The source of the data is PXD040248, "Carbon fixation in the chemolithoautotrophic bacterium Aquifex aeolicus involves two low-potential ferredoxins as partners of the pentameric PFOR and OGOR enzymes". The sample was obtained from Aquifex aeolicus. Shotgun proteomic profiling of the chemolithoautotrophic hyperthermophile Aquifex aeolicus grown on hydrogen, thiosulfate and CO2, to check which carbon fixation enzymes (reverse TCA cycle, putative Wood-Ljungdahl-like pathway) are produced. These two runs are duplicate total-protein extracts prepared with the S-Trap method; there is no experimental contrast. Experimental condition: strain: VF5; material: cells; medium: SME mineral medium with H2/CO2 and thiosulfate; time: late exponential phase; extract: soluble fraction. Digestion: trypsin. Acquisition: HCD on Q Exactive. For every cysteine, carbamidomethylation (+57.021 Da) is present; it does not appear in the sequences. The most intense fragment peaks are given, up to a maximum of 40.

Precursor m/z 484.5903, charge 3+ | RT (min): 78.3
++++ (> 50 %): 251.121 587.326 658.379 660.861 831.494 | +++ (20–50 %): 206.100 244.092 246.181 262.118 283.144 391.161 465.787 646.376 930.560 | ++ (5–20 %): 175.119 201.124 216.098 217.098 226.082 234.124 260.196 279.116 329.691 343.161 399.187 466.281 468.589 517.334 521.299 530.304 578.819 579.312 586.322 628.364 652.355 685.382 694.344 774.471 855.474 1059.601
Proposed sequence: MFNEVGKETGLVK
Probability: 99%
Modifications: none
Calculated mass: 1450.7490 Da
Backbone bonds with an ion: 9 of 12
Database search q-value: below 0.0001
Protein: Succinyl-CoA ligase alpha subunit (sucD1, O67729)
Position in protein: 308-320
Precursor neutral mass: 1450.749 Da
Order taken from the database: T9-L11, V12-K13
Identified fragments:
216.098 → internal NE-CO
226.082 → internal NE-H2O
234.124 → internal FN-CO
244.092 → internal NE
246.181 → y2
251.121 → a2
262.118 → internal FN
279.116 → b2
343.161 → internal NEV
391.161 → internal FNE
465.787 → y9^2
517.334 → y5
521.299 → y10-H2O^2
530.304 → y10^2
578.819 → y11-NH3^2
587.326 → y11^2
628.364 → y6-H2O
646.376 → y6
660.861 → y12^2
774.471 → y7
831.494 → y8
930.560 → y9
1059.601 → y10